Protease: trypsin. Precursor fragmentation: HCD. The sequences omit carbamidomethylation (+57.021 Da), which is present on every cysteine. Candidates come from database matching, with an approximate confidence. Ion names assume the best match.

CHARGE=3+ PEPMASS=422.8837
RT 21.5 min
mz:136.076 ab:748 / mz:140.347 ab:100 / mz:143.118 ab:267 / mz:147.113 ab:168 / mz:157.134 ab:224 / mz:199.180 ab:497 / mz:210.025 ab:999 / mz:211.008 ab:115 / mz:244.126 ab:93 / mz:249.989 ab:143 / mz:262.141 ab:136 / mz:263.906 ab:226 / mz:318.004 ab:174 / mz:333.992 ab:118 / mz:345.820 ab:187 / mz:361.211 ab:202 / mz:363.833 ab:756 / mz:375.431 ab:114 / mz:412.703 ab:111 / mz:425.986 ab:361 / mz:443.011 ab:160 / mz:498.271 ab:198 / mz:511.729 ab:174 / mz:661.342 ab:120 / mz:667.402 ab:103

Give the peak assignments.
147.113	y_1
262.141	y_2
361.211	y_3
498.271	y_4
661.342	y_5
412.703	y_6^2
199.180	a_2
136.076	imm. Y

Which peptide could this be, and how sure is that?
LIESYYHVDK
Estimated probability: 99%

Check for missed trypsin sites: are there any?
None were missed.